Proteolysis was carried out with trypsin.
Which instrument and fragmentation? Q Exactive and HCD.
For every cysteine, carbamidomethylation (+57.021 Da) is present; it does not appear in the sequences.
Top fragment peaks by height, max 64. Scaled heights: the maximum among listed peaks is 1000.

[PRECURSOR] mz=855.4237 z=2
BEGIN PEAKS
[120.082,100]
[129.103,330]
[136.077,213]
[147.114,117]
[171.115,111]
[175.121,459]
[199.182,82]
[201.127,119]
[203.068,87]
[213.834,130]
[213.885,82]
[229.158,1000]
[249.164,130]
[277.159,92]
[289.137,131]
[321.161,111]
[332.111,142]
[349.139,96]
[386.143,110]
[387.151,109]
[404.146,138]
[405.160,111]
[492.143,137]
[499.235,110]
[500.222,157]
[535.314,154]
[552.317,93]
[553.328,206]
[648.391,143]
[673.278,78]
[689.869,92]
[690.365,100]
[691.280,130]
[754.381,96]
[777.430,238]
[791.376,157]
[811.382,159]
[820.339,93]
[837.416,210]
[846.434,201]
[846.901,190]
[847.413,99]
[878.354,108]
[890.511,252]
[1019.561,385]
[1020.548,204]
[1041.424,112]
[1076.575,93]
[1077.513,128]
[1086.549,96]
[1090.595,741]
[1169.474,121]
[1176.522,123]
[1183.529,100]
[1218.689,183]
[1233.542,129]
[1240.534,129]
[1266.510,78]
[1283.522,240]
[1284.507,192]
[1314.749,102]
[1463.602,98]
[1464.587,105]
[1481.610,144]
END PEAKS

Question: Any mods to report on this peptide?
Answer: Nope.

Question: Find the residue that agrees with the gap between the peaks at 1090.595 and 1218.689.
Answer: Gap of 128.094 observed, consistent with residue mass 128.095 for lysine (K).

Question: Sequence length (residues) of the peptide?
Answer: The peptide is 14 residues long.

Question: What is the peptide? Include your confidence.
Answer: SDECKAEIELFVNR - 99%

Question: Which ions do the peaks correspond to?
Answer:
y1	175.121
y5	648.391
y6	777.430
y7	890.511
y8	1019.561
y9	1090.595
y10	1218.689
y11 2+	689.869
y12 2+	754.381
b2	203.068
b3	332.111
b4	492.143
b6	691.280
b6-H2O	673.278
p-NH3 2+	846.901
immonium F	120.082
y11 2+ iso1	690.365

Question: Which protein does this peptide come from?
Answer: Transmembrane 9 superfamily member 2 (TM9SF2, Q99805), residues 53 to 66.

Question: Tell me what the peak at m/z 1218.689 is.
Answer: Assignment for m/z 1218.689: y10, i.e. the last 10 residues (KAEIELFVNR), charge 1+.

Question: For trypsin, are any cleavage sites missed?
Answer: missed=1; after K5.